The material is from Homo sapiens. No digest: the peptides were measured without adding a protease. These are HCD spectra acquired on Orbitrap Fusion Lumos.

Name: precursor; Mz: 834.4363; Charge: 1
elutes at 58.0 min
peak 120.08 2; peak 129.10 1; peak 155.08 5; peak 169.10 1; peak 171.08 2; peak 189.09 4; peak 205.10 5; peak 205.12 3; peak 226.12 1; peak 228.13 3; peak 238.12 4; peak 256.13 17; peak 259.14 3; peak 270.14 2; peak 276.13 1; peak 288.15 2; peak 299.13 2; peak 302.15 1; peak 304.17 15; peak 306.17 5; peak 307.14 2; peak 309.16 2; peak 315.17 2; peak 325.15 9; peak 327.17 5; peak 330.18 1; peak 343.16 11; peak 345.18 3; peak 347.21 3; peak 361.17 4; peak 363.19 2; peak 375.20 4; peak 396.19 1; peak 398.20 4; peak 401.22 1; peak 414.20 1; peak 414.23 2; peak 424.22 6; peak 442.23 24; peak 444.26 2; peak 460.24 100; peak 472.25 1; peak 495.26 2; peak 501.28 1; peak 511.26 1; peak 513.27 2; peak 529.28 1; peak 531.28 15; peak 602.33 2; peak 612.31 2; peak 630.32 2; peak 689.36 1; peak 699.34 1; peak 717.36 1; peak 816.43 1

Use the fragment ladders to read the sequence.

The precursor is at m/z 834.4363, its charge is 1+, and its neutral mass is 833.429 Da.

y series, C-terminal end first, starting from the mass of water plus a proton (19.018):
y2 205.12: +186.10 = a gap that may be S + V (this step gives no order)
y3 306.17: +101.05 = T
y4 363.19: +57.02 = G
y5 460.24: +97.05 = P
y6 531.28: +71.04 = A
Difference between MH+ and the last y ion: 303.16 = a gap that may be F + R, or M(+15.99) + R (this step gives no order)

Here is the b series, read from the N-terminus and starting from a proton (1.007):
b2 205.10: +204.09 = a gap that may be F + G (this step gives no order)
b3 304.17: +99.07 = V
b4 375.20: +71.03 = A
b5 472.25: +97.05 = P
b6 529.28: +57.03 = G
b7 630.32: +101.04 = T
b8 717.36: +87.04 = S
Delta mass, final b ion to full peptide (MH+ minus water): 99.07 = V

The steps fix [204.09]VAPGTSV, where a mass stands for residues that they leave open.

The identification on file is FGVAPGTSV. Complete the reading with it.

FG accounts for the 204.09 gap (calc. 204.090).
The whole peptide comes to 833.428 Da, against 833.429 measured.

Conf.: very strong, 99%
Peak assignments:
120.08,imm. F
155.08,int. PG
169.10,int. AP
171.08,int. TS-H2O
189.09,int. TS
205.10,b2
205.12,y2
226.12,int. APG
228.13,int. GVA
238.12,int. PGT-H2O
256.13,int. PGT
288.15,y3-H2O
304.17,b3
306.17,y3
327.17,int. APGT
343.16,int. PGTS
345.18,y4-H2O
347.21,a4
363.19,y4
375.20,b4
442.23,y5-H2O
444.26,a5
460.24,y5
472.25,b5
501.28,a6
511.26,b6-H2O
513.27,y6-H2O
529.28,b6
531.28,y6
602.33,a7
612.31,b7-H2O
630.32,b7
689.36,a8
699.34,b8-H2O
717.36,b8
816.43,precursor-H2O